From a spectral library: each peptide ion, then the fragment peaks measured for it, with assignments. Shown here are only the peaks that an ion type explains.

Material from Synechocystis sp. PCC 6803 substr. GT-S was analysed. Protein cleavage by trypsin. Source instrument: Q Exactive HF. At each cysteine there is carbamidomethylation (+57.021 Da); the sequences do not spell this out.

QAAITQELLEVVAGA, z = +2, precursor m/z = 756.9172
129.07 310 y(2)-H2O
143.12 92 int VA-CO
147.08 343 y(2)
171.11 283 int VA
171.15 79 int VV-CO
199.14 133 int VV
200.10 167 b(2)
201.12 56 int EV-CO
218.11 455 y(3)
228.13 110 int VAG
229.12 98 int EV
243.13 358 int EL
270.18 65 int VVA
271.14 162 b(3)
317.18 209 y(4)
328.19 72 int EVV
342.20 84 int LEV
356.22 100 int ELL
366.21 59 b(4)-H2O
367.20 126 b(4)-NH3
384.22 179 b(4)
416.25 61 y(5)
468.25 74 b(5)-NH3
472.24 72 int ITQE
596.30 65 b(6)-NH3
613.33 113 b(6)
724.36 60 b(7)-H2O
725.35 183 b(7)-NH3
742.37 329 b(7)
827.46 52 a(8)
837.45 157 b(8)-H2O
838.44 239 b(8)-NH3
855.46 606 b(8)
950.53 82 b(9)-H2O
951.52 167 b(9)-NH3
968.54 290 b(9)
1079.57 270 b(10)-H2O
1097.58 999 b(10)
1178.64 121 b(11)-H2O
1196.65 250 b(11)
Estimated confidence: very high, 99%

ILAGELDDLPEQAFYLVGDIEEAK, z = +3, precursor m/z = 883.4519
199.18 72 a(2)
200.14 45 y(2)-H2O
201.12 68 y(2)-NH3
218.15 76 y(2)
227.10 84 int PE
298.21 48 b(3)
311.14 51 int FY
347.19 58 y(3)
355.16 425 int PEQ
426.20 86 int PEQA
476.24 76 y(4)
484.27 65 b(5)
589.32 118 y(5)
704.35 107 y(6)
761.37 999 y(7)
809.41 74 b(8)-H2O
827.41 116 b(8)
860.43 678 y(8)
940.50 551 b(9)
973.52 311 y(9)
1136.58 374 y(10)
1283.65 112 y(11)
1294.65 65 b(12)
1365.69 195 b(13)
Estimated confidence: very high, 99%